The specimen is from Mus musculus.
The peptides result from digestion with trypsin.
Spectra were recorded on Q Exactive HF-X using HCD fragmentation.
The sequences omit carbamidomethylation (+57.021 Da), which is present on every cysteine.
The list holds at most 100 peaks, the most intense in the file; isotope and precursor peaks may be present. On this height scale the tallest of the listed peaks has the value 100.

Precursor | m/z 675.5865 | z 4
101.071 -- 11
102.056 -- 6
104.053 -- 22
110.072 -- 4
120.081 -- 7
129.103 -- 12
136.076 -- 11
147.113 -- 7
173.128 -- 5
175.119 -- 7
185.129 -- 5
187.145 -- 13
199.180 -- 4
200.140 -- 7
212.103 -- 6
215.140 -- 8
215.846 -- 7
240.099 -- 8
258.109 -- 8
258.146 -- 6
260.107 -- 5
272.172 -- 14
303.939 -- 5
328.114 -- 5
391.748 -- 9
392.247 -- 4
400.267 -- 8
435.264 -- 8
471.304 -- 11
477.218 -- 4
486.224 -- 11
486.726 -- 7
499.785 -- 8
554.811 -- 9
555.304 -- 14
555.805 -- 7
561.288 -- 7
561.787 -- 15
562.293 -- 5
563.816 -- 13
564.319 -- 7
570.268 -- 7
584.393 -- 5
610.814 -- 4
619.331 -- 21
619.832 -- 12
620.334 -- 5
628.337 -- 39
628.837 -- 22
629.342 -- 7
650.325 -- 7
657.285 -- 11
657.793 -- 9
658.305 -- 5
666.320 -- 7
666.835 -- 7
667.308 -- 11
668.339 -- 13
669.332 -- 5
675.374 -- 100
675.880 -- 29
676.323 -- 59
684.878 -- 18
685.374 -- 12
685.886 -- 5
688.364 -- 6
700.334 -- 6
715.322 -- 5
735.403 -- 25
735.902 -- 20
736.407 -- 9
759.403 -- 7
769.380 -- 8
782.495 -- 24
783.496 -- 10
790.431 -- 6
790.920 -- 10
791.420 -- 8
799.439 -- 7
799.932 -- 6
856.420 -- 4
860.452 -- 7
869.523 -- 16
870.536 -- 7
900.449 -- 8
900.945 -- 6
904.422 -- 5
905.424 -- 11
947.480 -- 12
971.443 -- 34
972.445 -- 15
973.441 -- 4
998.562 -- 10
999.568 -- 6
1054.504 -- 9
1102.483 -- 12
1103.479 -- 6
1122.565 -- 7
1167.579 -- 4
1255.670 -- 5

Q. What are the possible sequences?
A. SGISHSVTSDMQTIEQESPTLAKPR
How sure: confident

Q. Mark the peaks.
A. {"101.071": "imm(Q)", "102.056": "imm(E)", "104.053": "imm(M)", "110.072": "imm(H)", "175.119": "y1", "185.129": "int LA", "187.145": "int TI-CO", "200.140": "int AK", "215.140": "int TI", "240.099": "int EQ-H2O", "258.109": "int EQ", "258.146": "b3", "260.107": "int MQ", "272.172": "y2", "391.748": "y7++", "392.247": "y7++ isotope", "400.267": "y3", "435.264": "y8++", "471.304": "y4", "477.218": "b10-H2O++", "486.224": "b10++", "486.726": "b10++ isotope", "499.785": "y9++", "554.811": "y10-H2O++", "555.304": "y10-NH3++", "555.805": "y10-NH3++ isotope", "563.816": "y10++", "564.319": "y10++ isotope", "584.393": "y5", "619.331": "y11-H2O++", "619.832": "y11-H2O++ isotope", "620.334": "y11-H2O++ 2nd isotope", "628.337": "y11++", "628.837": "y11++ isotope", "629.342": "y11++ 2nd isotope", "650.325": "b7-H2O", "668.339": "b7", "684.878": "y12++", "685.374": "y12++ isotope", "735.403": "y13++", "735.902": "y13++ isotope", "736.407": "y13++ 2nd isotope", "769.380": "b8", "782.495": "y7", "783.496": "y7 isotope", "790.431": "y14-H2O++", "790.920": "y14-NH3++", "791.420": "y14-NH3++ isotope", "799.439": "y14++", "856.420": "b9", "869.523": "y8", "900.449": "parent+++", "971.443": "b10", "972.445": "b10 isotope", "973.441": "b10 2nd isotope", "998.562": "y9", "999.568": "y9 isotope", "1102.483": "b11", "1103.479": "b11 isotope", "1255.670": "y11"}